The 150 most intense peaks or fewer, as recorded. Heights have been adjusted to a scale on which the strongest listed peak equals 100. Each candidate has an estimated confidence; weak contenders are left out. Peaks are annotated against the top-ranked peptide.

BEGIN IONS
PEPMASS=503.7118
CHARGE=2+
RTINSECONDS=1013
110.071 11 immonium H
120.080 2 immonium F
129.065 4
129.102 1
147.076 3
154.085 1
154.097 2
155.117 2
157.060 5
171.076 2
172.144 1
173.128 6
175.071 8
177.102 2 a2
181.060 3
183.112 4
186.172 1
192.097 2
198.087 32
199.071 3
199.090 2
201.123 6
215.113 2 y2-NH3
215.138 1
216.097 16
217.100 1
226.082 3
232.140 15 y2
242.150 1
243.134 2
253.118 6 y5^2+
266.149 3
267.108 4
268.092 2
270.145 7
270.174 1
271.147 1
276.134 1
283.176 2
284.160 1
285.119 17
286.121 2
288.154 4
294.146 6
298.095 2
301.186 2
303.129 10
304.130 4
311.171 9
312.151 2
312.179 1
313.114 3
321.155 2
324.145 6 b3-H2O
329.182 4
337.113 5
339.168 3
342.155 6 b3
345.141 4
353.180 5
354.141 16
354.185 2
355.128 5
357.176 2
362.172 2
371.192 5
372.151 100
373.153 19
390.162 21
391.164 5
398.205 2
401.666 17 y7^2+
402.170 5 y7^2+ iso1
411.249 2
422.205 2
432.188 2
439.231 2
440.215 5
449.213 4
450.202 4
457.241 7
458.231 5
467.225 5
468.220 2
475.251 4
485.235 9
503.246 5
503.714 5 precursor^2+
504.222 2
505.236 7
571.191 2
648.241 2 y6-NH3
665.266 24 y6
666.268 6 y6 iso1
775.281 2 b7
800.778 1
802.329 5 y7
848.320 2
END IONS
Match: GFHC(cam)SADGR
ID confidence: firm
Modifications: carbamidomethylation on C4
Calculated monoisotopic mass: 1005.4087 Da
Precursor mass error: +0.4 ppm
Bonds covered: 4 of 8
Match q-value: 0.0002
Order not fixed by the main ion series: G1-F2, S5-D7, G8-R9

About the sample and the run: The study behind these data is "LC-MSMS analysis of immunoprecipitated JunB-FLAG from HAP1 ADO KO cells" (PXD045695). Organism: Homo sapiens. The sample: strain: HAP1; material: cells; genotype: ADO knockout, transfected with JUNB-FLAG plasmid; health: chronic myelogenous leukemia derived cell line; treatment: non-targeting control siRNA; dose: 25 nM siRNA; medium: IMDM; extract: JUNB-FLAG immunoprecipitation (Flag-Trap), Arg-C digest. Run on Orbitrap Eclipse, fragmented with HCD.